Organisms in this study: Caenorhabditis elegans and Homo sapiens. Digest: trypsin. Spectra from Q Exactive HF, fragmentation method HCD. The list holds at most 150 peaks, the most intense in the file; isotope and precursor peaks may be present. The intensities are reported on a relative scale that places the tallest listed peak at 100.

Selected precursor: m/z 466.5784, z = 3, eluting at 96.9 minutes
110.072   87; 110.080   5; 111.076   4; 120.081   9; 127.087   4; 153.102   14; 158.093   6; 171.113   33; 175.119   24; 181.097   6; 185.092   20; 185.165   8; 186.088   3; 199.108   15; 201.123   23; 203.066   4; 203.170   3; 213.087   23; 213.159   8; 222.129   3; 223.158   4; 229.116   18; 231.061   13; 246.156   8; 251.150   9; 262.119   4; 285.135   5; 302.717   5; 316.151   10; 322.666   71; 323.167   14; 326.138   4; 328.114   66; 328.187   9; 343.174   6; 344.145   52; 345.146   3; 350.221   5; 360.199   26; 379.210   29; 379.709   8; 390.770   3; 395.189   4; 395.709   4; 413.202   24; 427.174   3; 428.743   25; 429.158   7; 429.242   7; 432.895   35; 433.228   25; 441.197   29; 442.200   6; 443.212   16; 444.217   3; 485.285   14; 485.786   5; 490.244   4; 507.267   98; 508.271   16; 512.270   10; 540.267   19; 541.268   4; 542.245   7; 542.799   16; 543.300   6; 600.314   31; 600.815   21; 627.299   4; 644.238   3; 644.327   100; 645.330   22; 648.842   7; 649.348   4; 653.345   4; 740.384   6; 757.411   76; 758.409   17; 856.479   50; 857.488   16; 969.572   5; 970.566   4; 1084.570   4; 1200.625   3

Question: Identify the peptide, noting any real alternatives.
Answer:
1. TPDDIVLHFNAR: 99%

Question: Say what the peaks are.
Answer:
imm(H)	110.072
imm(H) M+1	111.076
imm(F)	120.081
y1-NH3	158.093
a2	171.113
y1	175.119
b2-H2O	181.097
internal-PD-CO	185.092
internal-IV-CO	185.165
internal-NA	186.088
b2	199.108
internal-DI-CO	201.123
internal-DD-CO	203.066
internal-PD	213.087
internal-IV	213.159
internal-LH-CO	223.158
internal-DI	229.116
internal-DD	231.061
y2	246.156
internal-LH	251.150
internal-FN	262.119
internal-HF	285.135
y5++	322.666
y5++ M+1	323.167
internal-PDD	328.114
internal-DIV	328.187
y3-NH3	343.174
internal-DDI	344.145
internal-DDI M+1	345.146
internal-VLH	350.221
y3	360.199
y6++	379.210
y6++ M+1	379.709
y7++	428.743
b4	429.158
y7++ M+1	429.242
y11+++	432.895
y11+++ M+1	433.228
internal-PDDI	441.197
internal-PDDI M+1	442.200
internal-DDIV	443.212
internal-DDIV M+1	444.217
y8++	485.285
y8++ M+1	485.786
y4-NH3	490.244
y4	507.267
y4 M+1	508.271
internal-PDDIV	540.267
internal-PDDIV M+1	541.268
b5	542.245
y9++	542.799
y9++ M+1	543.300
y10++	600.314
y10++ M+1	600.815
y5-NH3	627.299
y5	644.327
y5 M+1	645.330
y11++	648.842
y11++ M+1	649.348
y6-NH3	740.384
y6	757.411
y6 M+1	758.409
y7	856.479
y7 M+1	857.488
y8	969.572